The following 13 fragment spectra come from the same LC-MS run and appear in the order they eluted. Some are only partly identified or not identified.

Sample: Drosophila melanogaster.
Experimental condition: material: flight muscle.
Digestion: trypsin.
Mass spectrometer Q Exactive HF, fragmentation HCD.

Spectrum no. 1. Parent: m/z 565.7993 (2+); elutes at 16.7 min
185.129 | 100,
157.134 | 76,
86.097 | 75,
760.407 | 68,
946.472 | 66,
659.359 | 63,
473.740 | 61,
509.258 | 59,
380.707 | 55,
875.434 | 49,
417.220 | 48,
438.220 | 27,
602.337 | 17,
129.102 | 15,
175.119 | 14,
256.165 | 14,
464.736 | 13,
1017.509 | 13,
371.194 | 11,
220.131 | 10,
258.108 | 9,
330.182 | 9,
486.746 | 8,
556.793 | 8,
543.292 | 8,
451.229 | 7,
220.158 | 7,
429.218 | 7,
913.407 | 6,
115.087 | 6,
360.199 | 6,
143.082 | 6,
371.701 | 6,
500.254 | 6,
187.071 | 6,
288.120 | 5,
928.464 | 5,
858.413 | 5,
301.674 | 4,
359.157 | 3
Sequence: LAADTGK[+57.0215]GGQR - 0.75
Peaks accounted for:
y1 175.119
y3 360.199
y4 417.220
y5 602.337
y5++ 301.674
y6 659.359
y6++ 330.182
y7 760.407
y7++ 380.707
y8 875.434
y8++ 438.220
y9 946.472
y9++ 473.740
y10 1017.509
y10++ 509.258
b2 185.129
b3 256.165
b4 371.194
y7-H2O++ 371.701
y8-NH3 858.413
y8-H2O++ 429.218
y9-H2O 928.464
y9-H2O++ 464.736
y10-H2O++ 500.254
a2 157.134
parent-H2O++ 556.793
AA-CO internal 115.087
AA internal 143.082
AD internal 187.071
AAD internal 258.108
ADT internal 288.120
AADT internal 359.157
immonium L/I 86.097

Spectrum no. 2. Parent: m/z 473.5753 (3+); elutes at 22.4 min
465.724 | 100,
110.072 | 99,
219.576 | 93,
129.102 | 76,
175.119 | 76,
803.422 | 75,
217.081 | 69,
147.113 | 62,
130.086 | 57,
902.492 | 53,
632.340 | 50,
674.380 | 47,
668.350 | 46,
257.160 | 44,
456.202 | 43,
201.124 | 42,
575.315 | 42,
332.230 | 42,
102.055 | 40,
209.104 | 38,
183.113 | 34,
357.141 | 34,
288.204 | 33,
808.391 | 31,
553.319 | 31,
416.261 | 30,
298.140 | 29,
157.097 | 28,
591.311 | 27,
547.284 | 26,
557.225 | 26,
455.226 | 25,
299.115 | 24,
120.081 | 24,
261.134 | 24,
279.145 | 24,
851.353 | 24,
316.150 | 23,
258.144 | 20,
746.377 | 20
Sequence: VGGSSEVEVNEK[+57.0215]K - 0.75
Peaks accounted for:
y1 147.113
y2 332.230
y4 575.315
y5 674.380
y6 803.422
y7 902.492
b2 157.097
y1-NH3 130.086
a2 129.102
SEV-H2O internal 298.140
SEV internal 316.150
immonium E 102.055

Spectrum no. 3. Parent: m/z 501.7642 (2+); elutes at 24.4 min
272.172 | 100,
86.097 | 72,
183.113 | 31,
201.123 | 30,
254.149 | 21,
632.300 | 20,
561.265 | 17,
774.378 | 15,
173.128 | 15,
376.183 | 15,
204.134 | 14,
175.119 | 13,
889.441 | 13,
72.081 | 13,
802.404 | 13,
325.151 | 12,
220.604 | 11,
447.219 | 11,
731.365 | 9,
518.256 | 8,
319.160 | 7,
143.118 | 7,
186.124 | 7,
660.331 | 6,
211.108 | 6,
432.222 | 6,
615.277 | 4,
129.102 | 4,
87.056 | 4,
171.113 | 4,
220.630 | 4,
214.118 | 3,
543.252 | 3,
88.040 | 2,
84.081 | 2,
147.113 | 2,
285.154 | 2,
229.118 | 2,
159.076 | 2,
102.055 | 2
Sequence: ISAVNAAGN[+0.9840]GK - 0.99
PTMs: deamidation on N9
Peaks accounted for:
y1 147.113
y2 204.134
y3 319.160
y4 376.183
y5 447.219
y6 518.256
y7 632.300
y8 731.365
y9 802.404
y10 889.441
b2 201.123
y1-H2O 129.102
y2-H2O 186.124
y7-NH3 615.277
b2-H2O 183.113
b3-H2O 254.149
a2 173.128
AV-CO internal 143.118
SA internal 159.076
AV internal 171.113
VN internal 214.118
AVN internal 285.154
immonium V 72.081
immonium K-NH3 84.081
immonium L/I 86.097
immonium N 87.056

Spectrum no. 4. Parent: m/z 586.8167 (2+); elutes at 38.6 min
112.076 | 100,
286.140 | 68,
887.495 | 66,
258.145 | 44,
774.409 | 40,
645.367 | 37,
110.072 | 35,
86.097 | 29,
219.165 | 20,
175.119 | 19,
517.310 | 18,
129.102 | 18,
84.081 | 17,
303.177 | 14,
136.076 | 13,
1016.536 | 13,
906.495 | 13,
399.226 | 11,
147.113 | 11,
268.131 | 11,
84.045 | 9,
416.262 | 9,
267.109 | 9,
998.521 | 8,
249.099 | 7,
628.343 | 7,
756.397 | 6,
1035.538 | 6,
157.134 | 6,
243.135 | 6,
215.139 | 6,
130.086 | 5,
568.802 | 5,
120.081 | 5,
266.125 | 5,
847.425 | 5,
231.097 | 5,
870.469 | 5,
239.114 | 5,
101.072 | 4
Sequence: K[+27.9949]ELEQTIQR - 0.85; [+27.9949]-KELEQTIQR - 0.05
The site of the modification is ambiguous.
PTMs: formylation on K1
Peaks accounted for (first sequence):
y1 175.119
y2 303.177
y3 416.262
y4 517.310
y5 645.367
y6 774.409
y7 887.495
y8 1016.536
b2 286.140
b3 399.226
b8 998.521
y5-NH3 628.343
y6-H2O 756.397
b2-H2O 268.131
a1 129.102
a2 258.145
TI internal 215.139
EL internal 243.135
immonium E-H2O 84.045
immonium L/I 86.097
immonium Q 101.072

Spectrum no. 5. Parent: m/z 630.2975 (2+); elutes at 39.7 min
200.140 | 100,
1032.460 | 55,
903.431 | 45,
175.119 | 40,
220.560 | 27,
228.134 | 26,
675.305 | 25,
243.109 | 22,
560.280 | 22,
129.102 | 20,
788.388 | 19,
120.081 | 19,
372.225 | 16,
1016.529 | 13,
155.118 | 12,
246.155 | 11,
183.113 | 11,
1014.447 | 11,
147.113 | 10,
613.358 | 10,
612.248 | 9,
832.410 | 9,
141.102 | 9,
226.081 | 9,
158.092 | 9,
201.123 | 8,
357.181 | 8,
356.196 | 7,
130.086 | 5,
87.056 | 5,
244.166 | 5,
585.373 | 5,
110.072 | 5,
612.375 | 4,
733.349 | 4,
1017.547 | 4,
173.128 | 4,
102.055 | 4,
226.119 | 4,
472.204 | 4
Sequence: NIEDIDANEAR - 0.99
PTMs: none | Termini: one end was not made by the enzyme
Peaks accounted for:
y1 175.119
y2 246.155
y5 560.280
y6 675.305
y7 788.388
y8 903.431
y9 1032.460
b2 228.134
b3 357.181
b4 472.204
b9 1014.447
y1-NH3 158.092
a1 87.056
a2 200.140
immonium E 102.055

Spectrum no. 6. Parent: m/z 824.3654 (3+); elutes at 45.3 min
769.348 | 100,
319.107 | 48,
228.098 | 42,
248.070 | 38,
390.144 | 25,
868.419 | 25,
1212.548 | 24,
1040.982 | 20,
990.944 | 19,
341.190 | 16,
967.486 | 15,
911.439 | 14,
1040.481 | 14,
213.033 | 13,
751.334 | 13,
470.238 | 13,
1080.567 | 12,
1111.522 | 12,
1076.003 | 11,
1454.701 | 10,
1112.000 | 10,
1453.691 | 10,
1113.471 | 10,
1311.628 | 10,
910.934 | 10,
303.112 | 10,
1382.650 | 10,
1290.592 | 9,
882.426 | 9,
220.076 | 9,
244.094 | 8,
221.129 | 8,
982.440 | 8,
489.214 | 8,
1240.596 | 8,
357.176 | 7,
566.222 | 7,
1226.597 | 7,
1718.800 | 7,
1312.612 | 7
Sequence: SC[+57.0215]AAVC[+57.0215]GLGTDHC[+57.0215]IVVPSDEHGK selected as M+2 - 0.90
PTMs: carbamidomethylation on C2, carbamidomethylation on C6 and carbamidomethylation on C13
Peaks accounted for:
y3 341.190
y4 470.238
y7 769.348
y8 868.419
y9 967.486
y10 1080.567
y11 1240.596
y16++ 882.426
y17++ 910.934
y18++ 990.944
y19++ 1040.481
y20++ 1076.003
y21++ 1111.522
b2 248.070
b3 319.107
b4 390.144
b5 489.214
y7-H2O 751.334
y18-NH3++ 982.440
a2 220.076
C[+57.0215]AA internal 303.112
PSDEH internal 566.222
y17++ 13C 911.439
y19++ 13C 1040.982

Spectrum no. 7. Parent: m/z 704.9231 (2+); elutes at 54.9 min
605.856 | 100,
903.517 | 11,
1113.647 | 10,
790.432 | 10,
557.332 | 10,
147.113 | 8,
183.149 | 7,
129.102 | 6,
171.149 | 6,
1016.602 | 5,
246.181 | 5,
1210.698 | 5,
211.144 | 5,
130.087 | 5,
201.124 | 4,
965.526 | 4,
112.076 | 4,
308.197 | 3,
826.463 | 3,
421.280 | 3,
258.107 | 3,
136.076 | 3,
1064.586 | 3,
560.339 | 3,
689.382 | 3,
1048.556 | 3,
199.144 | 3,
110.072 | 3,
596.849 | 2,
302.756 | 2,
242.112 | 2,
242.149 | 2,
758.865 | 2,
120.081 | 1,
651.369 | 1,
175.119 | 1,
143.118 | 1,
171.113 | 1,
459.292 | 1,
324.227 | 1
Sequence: VVPPILTETGK[+27.9949]VK - 0.90
PTMs: formylation on K11
Peaks accounted for:
y1 147.113
y2 246.181
y4 459.292
y5 560.339
y6 689.382
y7 790.432
y8 903.517
y9 1016.602
y10 1113.647
y10++ 557.332
y11 1210.698
y11++ 605.856
b2 199.144
y1-H2O 129.102
y1-NH3 130.087
y11-H2O++ 596.849
a2 171.149
PI-CO internal 183.149
PI internal 211.144
PPI internal 308.197
PIL internal 324.227
PPIL internal 421.280
PPILTE internal 651.369

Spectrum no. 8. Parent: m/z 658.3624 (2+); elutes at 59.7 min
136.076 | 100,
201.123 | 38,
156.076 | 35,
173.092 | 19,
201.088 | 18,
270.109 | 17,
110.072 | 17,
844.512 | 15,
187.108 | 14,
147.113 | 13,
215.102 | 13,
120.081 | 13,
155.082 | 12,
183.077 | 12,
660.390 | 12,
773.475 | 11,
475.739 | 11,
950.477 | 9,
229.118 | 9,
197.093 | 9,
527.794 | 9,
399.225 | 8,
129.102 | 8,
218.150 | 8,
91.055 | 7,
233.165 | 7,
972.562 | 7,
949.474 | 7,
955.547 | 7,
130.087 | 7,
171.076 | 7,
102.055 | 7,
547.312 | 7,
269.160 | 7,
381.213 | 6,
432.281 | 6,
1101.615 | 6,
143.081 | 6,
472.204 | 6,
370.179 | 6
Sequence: [+26.0157]-TSEQALLDTIAK - 0.80
Peaks accounted for:
y1 147.113
y2 218.150
y4 432.281
y5 547.312
y6 660.390
y7 773.475
y8 844.512
y9 972.562
y10 1101.615
b2 215.102
b4 472.204
y1-H2O 129.102
y1-NH3 130.087
y2-NH3 201.123
y9-NH3 955.547
b2-H2O 197.093
a2 187.108
immonium E 102.055

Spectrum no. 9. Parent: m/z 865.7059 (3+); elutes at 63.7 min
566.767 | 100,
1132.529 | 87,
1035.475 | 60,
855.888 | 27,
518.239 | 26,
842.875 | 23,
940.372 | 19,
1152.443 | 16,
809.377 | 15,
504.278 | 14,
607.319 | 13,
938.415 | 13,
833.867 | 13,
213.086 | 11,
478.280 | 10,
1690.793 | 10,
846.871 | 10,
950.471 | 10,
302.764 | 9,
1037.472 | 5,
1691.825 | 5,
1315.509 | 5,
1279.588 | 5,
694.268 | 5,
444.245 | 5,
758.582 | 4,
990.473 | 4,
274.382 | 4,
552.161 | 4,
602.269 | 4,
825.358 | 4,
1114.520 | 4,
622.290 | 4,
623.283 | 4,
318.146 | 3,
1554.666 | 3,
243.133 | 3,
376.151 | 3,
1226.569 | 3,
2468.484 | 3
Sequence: FLQM[+15.9949]SSDDPDYFPPESDEFGVR selected as M+1 - 0.99
PTMs: oxidation on M4
Peaks accounted for:
y4 478.280
y5 607.319
y7 809.377
y8 938.415
y9 1035.475
y9++ 518.239
y10 1132.529
y10++ 566.767
y11 1279.588
b5 623.283
b7 825.358
b8 940.372
b10 1152.443
b11 1315.509
y10-H2O 1114.520
DP internal 213.086
PDY internal 376.151

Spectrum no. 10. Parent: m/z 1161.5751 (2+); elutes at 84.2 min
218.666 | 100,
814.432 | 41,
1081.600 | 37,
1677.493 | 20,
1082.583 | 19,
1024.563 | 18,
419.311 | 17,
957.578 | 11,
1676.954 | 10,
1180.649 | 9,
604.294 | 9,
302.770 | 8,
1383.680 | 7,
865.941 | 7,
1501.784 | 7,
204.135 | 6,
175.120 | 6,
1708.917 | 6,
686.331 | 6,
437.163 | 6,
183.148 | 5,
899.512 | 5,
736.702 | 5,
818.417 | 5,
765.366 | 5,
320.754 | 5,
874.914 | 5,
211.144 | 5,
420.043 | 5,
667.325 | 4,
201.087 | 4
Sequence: DSYAEFEWLVGPIPIDDGIGK selected as M+1 - 0.90
PTMs: none
Peaks accounted for:
y2 204.135
y6 604.294
y8 814.432
y10 1024.563
y11 1081.600
y12 1180.649
b4 437.163

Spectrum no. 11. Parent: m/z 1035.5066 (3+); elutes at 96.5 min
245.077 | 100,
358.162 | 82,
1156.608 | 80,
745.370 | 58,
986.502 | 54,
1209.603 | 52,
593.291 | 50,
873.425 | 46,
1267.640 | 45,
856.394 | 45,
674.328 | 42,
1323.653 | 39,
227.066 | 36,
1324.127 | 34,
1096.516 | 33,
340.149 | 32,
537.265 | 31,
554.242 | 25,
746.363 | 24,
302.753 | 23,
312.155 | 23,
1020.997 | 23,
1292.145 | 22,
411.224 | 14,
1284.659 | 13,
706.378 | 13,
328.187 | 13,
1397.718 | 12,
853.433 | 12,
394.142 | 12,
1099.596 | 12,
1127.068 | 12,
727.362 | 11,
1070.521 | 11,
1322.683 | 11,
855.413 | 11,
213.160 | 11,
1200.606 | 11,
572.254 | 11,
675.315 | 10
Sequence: EDLVDMFIVHTM[+15.9949]EEIQGLIQAHDQFK selected as M+2 - 0.99
PTMs: oxidation on M12
Peaks accounted for:
y4 537.265
y5 674.328
y6 745.370
y7 873.425
y8 986.502
y9 1099.596
y10 1156.608
y11 1284.659
y17++ 1020.997
y18++ 1070.521
y19++ 1127.068
y20++ 1200.606
y22++ 1323.653
b2 245.077
b3 358.162
b5 572.254
y6-H2O 727.362
y7-H2O 855.413
y7-NH3 856.394
y11-NH3 1267.640
b2-H2O 227.066
b3-H2O 340.149
b5-H2O 554.242
LV internal 213.160
DLV internal 328.187
DMF internal 394.142

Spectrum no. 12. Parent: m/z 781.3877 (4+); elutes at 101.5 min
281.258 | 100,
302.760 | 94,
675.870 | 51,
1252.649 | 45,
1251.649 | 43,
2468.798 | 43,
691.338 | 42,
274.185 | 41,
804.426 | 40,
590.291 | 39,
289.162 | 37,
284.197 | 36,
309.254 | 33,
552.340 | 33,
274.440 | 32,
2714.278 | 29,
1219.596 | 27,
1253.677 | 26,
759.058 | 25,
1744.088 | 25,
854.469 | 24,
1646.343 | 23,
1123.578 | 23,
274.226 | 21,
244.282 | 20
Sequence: DVSSELVNAFLQLDEEISQEALTSNDVR selected as M+1 - 0.55
Peaks accounted for:
y2 274.185
y5 590.291
y6 691.338
y7 804.426
y11 1219.596

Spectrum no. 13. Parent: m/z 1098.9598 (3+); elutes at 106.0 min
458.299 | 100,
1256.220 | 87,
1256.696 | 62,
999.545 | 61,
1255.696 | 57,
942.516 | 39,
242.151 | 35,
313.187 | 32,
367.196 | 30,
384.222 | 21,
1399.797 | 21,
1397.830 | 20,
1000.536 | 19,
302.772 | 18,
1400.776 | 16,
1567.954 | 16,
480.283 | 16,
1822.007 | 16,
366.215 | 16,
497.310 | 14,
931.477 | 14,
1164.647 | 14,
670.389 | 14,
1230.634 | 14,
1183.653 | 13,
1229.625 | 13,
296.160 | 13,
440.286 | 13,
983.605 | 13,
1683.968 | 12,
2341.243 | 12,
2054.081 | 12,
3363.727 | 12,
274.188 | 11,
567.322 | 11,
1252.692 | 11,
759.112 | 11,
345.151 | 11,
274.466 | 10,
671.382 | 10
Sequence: QLAALSSLPSTIQSTLDAVTK[+58.0055]QLADLLPTIK - 0.35
Peaks accounted for:
y4 458.299
y9 983.605
y15 1683.968
y23++ 1256.220
y26++ 1399.797
b2 242.151
b3 313.187
b4 384.222
b5 497.310
b7 671.382
y4-H2O 440.286
b3-NH3 296.160
b4-H2O 366.215
b4-NH3 367.196
b5-NH3 480.283
b6-NH3 567.322
b12-H2O 1164.647